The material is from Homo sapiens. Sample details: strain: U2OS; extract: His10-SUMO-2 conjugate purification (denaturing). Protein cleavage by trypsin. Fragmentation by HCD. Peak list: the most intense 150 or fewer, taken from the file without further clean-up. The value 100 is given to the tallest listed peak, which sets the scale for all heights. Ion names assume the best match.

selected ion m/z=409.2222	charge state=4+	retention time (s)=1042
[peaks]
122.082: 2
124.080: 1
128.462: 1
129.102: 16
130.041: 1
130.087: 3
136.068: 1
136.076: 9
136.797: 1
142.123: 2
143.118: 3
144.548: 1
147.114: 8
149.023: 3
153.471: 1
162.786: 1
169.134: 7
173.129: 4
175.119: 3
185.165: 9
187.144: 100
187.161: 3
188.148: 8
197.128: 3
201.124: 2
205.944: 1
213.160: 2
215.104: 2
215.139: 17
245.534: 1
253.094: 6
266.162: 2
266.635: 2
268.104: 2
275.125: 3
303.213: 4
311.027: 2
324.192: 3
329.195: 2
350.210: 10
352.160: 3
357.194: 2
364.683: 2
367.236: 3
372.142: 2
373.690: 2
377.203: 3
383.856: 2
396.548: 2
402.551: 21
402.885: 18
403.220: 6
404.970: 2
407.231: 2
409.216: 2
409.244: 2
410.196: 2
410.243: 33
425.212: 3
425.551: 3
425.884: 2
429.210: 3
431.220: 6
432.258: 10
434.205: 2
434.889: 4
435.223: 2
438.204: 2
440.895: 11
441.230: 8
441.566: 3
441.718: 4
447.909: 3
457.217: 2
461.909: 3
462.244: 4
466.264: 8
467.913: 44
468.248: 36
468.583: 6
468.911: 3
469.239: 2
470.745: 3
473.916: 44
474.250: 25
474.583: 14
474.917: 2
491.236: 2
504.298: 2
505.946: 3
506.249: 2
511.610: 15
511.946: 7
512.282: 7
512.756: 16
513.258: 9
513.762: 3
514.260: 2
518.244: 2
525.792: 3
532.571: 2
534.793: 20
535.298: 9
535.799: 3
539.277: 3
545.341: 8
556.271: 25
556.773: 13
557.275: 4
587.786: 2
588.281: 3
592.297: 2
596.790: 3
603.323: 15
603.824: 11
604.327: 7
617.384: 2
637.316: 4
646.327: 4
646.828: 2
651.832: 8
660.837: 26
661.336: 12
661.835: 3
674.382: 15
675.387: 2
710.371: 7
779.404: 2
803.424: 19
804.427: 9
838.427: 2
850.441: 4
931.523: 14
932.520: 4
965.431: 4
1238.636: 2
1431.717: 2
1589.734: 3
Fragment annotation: 147.114 -> y1 +K, 303.213 -> y2 +R, 432.258 -> y3 +E, 545.341 -> y4 +L, 674.382 -> y5 +E, 803.424 -> y6 +E, 931.523 -> y7 +K, 466.264 -> y7²⁺, 534.793 -> y8²⁺ +H, 603.323 -> y9²⁺ +H, 402.551 -> y9³⁺, 660.837 -> y10²⁺ +D, 440.895 -> y10³⁺, 710.371 -> y11²⁺ +V, 473.916 -> y11³⁺, 511.610 -> y12³⁺ +L, 215.139 -> b2 +TL, 129.102 -> y1-H2O, 130.087 -> y1-NH3, 525.792 -> y8-H2O²⁺, 651.832 -> y10-H2O²⁺, 197.128 -> b2-H2O, 187.144 -> a2, 404.970 -> precursor-NH3⁴⁺, 185.165 -> int LV-CO, 213.160 -> int LV, 215.104 -> int VD, 253.094 -> int DH, 266.162 -> int HK, 275.125 -> int HH, 352.160 -> int VDH, 403.220 -> int HHK, 518.244 -> int DHHK, 188.148 -> a2 iso1, 402.885 -> y9³⁺ iso1, 441.230 -> y10³⁺ iso1, 441.566 -> y10³⁺ iso2, 474.250 -> y11³⁺ iso1, 474.583 -> y11³⁺ iso2, 474.917 -> y11³⁺ iso3, 511.946 -> y12³⁺ iso1, 512.282 -> y12³⁺ iso2, 535.298 -> y8²⁺ iso1, 535.799 -> y8²⁺ iso2, 603.824 -> y9²⁺ iso1, 604.327 -> y9²⁺ iso2, 661.336 -> y10²⁺ iso1, 661.835 -> y10²⁺ iso2, 675.387 -> y5 iso1, 804.427 -> y6 iso1, 932.520 -> y7 iso1
Rank 1: TLVDHHKEELERK
Conf.: near certain
Molecular formula: C70H116N22O23
Calculated mass: 1632.8584 Da
Precursor error: +0.8 ppm
Share of listed intensity explained: 60%
Bonds covered: 12 of 12
From protein: Probable JmjC domain-containing histone demethylation protein 2C (JMJD1C, Q15652)
Neutral mass: 1632.860 Da
Order not shown by the fragments: none